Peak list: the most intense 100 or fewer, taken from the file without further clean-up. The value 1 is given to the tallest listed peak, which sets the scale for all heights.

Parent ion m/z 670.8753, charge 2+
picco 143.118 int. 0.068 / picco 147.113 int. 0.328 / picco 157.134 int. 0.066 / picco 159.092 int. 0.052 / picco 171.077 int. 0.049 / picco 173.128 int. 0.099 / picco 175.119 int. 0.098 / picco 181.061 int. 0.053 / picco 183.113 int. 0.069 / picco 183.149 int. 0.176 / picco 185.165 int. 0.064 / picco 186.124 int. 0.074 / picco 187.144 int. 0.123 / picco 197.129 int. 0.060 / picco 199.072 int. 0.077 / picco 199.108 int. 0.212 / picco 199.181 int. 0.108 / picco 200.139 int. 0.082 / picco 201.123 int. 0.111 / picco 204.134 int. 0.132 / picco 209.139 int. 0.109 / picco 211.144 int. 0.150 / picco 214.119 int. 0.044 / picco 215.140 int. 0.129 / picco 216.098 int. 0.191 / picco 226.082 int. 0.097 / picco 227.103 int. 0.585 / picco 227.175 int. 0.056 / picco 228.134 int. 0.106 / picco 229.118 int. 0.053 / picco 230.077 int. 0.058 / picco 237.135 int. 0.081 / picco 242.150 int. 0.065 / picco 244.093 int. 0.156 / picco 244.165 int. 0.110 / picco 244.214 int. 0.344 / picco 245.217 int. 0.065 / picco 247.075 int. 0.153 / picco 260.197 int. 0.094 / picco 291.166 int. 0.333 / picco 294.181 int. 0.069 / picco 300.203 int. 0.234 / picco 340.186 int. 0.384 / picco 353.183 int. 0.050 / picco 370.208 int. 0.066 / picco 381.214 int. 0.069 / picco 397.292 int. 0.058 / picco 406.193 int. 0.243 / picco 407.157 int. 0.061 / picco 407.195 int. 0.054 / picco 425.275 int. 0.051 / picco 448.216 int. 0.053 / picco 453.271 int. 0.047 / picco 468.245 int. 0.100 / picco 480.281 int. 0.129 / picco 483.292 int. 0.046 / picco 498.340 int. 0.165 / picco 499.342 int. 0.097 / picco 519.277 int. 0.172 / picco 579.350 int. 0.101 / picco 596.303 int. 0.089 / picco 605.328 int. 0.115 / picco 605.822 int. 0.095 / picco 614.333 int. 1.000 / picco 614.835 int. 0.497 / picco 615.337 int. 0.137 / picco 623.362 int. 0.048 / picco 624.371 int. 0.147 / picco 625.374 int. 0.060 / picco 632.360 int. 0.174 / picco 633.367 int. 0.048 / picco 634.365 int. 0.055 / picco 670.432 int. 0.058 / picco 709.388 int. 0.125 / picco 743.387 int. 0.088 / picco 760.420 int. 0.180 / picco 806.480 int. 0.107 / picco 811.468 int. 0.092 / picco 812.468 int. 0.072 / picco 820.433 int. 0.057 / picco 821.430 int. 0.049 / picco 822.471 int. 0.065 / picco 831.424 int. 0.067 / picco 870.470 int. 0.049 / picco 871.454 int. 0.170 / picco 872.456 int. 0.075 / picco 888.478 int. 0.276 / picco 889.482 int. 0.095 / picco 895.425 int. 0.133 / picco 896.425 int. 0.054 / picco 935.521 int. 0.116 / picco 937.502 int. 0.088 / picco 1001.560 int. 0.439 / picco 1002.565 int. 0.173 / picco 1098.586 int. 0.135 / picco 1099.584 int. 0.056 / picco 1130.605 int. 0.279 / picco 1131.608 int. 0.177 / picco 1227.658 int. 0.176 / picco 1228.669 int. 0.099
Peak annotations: y1 +K 147.113 | y2 +G 204.134 | y3 +S 291.166 | y4 +D 406.193 | y5 +I 519.277 | y6 +L 632.360 | y7 +Q 760.420 | y8 +Q 888.478 | y9 +I 1001.560 | y10 +E 1130.605 | y11 +P 1227.658 | y11^2 614.333 | b2 +IP 211.144 | b3 +E 340.186 | b4 +I 453.271 | b6 +QQ 709.388 | b7 +L 822.471 | y2-H2O 186.124 | y7-NH3 743.387 | y8-H2O 870.470 | y8-NH3 871.454 | y11-H2O^2 605.328 | y11-NH3^2 605.822 | a2 183.149 | a4 425.275 | PE-CO internal 199.108 | LI-CO internal 199.181 | ID-CO internal 201.123 | PE internal 227.103 | LI internal 227.175 | ID internal 229.118 | IQ internal 242.150 | IQQ internal 370.208 | PEIQ internal 468.245 | IQQL internal 483.292 | PEIQQ internal 596.303 | y4 13C 407.195 | y11^2 13C 614.835 | y11^2 13C2 615.337 | y6 13C 633.367 | y8-NH3 13C 872.456 | y8 13C 889.482 | y9 13C 1002.565 | y10 13C 1131.608 | y11 13C 1228.669
Candidate: IPEIQQLIDSGK (very high, 99%)
Modifications: none; Theoretical neutral mass: 1339.7347 Da; Error: +1.0 ppm; Organism: Entamoeba histolytica; Residues whose order the peaks leave open: none

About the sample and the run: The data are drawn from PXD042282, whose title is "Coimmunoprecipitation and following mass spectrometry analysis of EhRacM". The sample material stems from Entamoeba histolytica HM-1:IMSS. The study asks which proteins bind the Rho small GTPase EhRacM, a negative regulator of macropinocytosis in Entamoeba histolytica. HA-tagged EhRacM and an empty HA vector (mock) were expressed in trophozoites, crosslinked, and immunoprecipitated with anti-HA. Three independent co-IP pairs were analysed by shotgun proteomics. Conditions of this sample: strain: HM-1:IMSS; material: trophozoites; genotype: HA-EhRacM overexpression; treatment: DSP crosslinking; medium: BIS medium; extract: anti-HA co-immunoprecipitation eluate. Digestion enzyme: trypsin. What were the spectra measured on? Orbitrap Fusion Lumos.